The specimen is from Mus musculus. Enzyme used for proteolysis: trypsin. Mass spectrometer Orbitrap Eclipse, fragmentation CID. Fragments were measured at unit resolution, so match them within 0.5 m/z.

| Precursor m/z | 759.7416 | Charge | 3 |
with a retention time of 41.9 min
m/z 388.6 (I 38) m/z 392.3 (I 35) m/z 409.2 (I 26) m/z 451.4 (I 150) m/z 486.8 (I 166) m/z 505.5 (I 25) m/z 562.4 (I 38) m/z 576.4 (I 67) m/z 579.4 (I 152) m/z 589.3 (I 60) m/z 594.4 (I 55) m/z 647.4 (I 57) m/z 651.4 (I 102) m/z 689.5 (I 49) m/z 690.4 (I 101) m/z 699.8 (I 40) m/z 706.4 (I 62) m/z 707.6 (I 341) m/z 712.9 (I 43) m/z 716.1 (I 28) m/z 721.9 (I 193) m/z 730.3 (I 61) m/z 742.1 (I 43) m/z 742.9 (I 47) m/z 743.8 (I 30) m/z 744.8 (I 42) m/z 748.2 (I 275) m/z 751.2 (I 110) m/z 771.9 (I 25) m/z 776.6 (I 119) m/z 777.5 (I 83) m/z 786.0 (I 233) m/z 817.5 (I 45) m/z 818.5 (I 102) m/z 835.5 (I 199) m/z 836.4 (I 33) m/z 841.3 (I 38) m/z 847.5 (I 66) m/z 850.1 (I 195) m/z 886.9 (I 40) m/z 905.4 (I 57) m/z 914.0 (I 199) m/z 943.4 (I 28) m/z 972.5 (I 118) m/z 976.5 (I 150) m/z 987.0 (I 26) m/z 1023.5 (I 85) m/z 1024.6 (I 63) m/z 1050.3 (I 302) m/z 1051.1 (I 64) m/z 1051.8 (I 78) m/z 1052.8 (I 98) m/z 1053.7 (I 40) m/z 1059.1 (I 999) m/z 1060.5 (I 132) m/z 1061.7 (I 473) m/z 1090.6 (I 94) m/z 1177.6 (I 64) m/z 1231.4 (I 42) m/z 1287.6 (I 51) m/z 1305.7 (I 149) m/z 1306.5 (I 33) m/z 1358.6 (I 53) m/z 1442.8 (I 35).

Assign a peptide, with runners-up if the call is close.
[+304.2071]-SLAAEAENSQHQQQK[+304.2071] 99%

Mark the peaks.
707.6: y3; 786.0: b12++; 914.0: b14++; 835.5: y4; 850.1: b13++; 721.9: b11++; 486.8: y5++; 579.4: y2; 451.4: y1; 976.5: b7; 1305.7: b10; 776.6: b5; 972.5: y5; 751.2: y10++; 818.5: y4-NH3; 651.4: y8++; 690.4: y3-NH3; 1090.6: b8; 576.4: b3; 847.5: b6; 1177.6: b9; 589.3: b9++; 647.4: b4; 594.4: y7++; 689.5: y3-H2O; 712.9: b11-H2O++; 886.9: y13++; 1442.8: b11; 392.3: b1; 836.4: y4 isotope; 1306.5: b10 isotope; 716.1: y9++; 505.5: b2

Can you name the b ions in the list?
b1, b2, b3, b4, b5, b6, b7, b8, b9, b10, b11, b12, b13 and b14.

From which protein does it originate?
Protein 4.1 (Epb41, P48193), residues 6 to 20.